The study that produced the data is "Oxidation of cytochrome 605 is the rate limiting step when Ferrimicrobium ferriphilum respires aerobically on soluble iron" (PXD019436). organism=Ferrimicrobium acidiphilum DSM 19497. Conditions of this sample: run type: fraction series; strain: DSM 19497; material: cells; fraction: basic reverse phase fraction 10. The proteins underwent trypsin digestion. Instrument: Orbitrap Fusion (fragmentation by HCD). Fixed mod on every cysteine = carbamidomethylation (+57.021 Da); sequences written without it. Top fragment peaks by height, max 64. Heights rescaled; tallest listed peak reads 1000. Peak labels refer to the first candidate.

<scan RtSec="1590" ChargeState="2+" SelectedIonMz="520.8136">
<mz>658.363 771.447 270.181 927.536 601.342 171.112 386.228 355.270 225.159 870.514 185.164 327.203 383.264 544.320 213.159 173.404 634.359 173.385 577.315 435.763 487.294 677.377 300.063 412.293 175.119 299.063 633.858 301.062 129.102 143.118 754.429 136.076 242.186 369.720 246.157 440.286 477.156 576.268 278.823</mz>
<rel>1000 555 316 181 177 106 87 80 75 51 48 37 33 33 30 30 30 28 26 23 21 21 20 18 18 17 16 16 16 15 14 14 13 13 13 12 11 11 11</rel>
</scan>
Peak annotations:
m/z 143.12: a2
m/z 171.11: b2
m/z 175.12: y1
m/z 185.16: int(VI-CO)
m/z 213.16: int(VI)
m/z 242.19: a3
m/z 246.16: y2
m/z 270.18: b3
m/z 327.20: int(GVIG)
m/z 355.27: a4
m/z 383.26: b4
m/z 386.23: y8^2
m/z 412.29: a5
m/z 435.76: y9^2
m/z 440.29: b5
m/z 487.29: y4
m/z 544.32: y5
m/z 601.34: y6
m/z 658.36: y7
m/z 754.43: y8-NH3
m/z 771.45: y8
m/z 870.51: y9
m/z 927.54: y10
Shortlist:
1) IGVIGGGQLAR 0.99
Mods: none
Elemental formula: C45H81N15O13
Precursor error: -1.1 ppm
Bonds covered: 9 of 10
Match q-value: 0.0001
From protein: N5-carboxyaminoimidazole ribonucleotide synthase (purK, A0A0D8FUI0)
Location: 5-15
Taxon: Ferrimicrobium acidiphilum
Neutral mass: 1039.613 Da